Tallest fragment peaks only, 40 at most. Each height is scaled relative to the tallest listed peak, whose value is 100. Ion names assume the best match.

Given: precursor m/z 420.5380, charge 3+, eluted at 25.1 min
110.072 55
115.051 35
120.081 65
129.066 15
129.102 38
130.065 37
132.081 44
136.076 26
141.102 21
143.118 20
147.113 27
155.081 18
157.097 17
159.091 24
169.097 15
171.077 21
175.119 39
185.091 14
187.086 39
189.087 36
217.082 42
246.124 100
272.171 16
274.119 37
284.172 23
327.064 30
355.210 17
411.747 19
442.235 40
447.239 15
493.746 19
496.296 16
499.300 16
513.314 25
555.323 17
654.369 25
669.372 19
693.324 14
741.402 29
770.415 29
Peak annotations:
ion	m/z
imm. H	110.072
y(1)-H2O	129.102
y(1)	147.113
imm. W	159.091
a(2)	246.124
b(2)	274.119
y(2)	284.172
y(3)	355.210
y(4)	442.235
y(9)²⁺	493.746
y(5)	555.323
y(6)	669.372
y(7)	770.415
Suggested sequence: SWTDTNLSAHK (confidence 99%)
Chemical formula: C54H82N16O19
Precursor error: -1.6 ppm
Matched intensity: 39%
Bond coverage: 8 of 10
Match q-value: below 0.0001
From protein: Nitrite/sulfite reductase, hemoprotein beta-component, ferrodoxin domain protein (Pden_0655, A1AZS3)
Protein's organism: Paracoccus denitrificans
Residues whose order the peaks leave open: S1-W2, T3-D4

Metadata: Sample species: Paracoccus denitrificans SD1. Proteins were cut into peptides with trypsin. MS instrument: Orbitrap Exploris 480 | fragmentation: HCD.